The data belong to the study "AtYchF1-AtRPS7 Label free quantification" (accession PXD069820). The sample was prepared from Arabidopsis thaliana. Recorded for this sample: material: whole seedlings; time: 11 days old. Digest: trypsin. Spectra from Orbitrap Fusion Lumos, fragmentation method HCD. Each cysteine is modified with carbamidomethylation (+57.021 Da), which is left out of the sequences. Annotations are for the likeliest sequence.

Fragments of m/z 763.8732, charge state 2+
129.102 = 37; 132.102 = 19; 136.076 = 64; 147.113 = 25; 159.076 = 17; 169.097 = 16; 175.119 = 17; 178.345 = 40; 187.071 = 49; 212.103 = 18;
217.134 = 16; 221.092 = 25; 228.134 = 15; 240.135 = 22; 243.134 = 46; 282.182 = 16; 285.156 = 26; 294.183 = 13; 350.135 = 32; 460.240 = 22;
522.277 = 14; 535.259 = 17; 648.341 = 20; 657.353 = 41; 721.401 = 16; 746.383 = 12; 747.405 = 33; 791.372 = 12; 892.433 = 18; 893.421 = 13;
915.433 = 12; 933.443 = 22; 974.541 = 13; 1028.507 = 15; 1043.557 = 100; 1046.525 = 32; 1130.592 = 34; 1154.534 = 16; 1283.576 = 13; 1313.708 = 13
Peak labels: y1 +L at 132.102, b8 at 933.443, b9 +L at 1046.525, y2-18 at 243.134, b2-18 at 240.135, b8-18 at 915.433, b9-18 at 1028.507, internal PAL at 282.182, internal YGE at 350.135, imm Y at 136.076
Proposed peptide: EKYETNPALYGEL, probability 0.80
Measured neutral mass: 1525.732 Da